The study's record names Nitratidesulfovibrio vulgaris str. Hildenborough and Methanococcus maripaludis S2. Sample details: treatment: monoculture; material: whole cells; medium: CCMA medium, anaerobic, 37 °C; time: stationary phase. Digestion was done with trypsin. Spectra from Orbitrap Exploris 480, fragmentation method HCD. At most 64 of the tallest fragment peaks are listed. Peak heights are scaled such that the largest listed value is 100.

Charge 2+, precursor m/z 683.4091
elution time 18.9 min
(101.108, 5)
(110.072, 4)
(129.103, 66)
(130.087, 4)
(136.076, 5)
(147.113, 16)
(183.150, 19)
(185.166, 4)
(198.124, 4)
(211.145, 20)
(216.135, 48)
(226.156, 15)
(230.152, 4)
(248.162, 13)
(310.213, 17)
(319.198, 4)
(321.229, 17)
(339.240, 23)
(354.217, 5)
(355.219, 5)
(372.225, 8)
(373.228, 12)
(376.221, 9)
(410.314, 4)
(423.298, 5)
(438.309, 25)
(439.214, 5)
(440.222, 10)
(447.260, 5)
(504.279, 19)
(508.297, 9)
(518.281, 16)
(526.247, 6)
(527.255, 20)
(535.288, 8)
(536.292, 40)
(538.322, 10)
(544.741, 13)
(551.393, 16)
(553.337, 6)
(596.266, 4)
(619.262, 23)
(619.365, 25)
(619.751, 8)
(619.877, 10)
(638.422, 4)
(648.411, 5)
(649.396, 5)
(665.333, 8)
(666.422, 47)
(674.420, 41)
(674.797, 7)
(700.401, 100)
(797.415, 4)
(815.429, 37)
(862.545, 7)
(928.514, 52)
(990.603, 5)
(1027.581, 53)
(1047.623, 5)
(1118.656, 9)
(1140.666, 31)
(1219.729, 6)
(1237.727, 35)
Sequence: KPIVLDPVGAGATK (prob. 0.99)
Mass error: +0.7 ppm; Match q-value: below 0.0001
Peaks accounted for:
101.108 → a1
129.103 → y1-18
130.087 → y1-17
147.113 → y1
183.150 → int PI-28
211.145 → int PI
226.156 → b2
230.152 → y2-18
248.162 → y2
310.213 → int PIV
319.198 → y3
321.229 → b3-18
339.240 → b3
376.221 → y4
410.314 → a4
423.298 → int PIVL
438.309 → b4
447.260 → y5
504.279 → y6
538.322 → int PIVLD
551.393 → b5
619.365 → y13^2
638.422 → a6
648.411 → b6-18
649.396 → b6-17
666.422 → b6
700.401 → y8
797.415 → y9-18
815.429 → y9
862.545 → b8
928.514 → y10
990.603 → b10
1027.581 → y11
1047.623 → b11
1118.656 → b12
1140.666 → y12
1237.727 → y13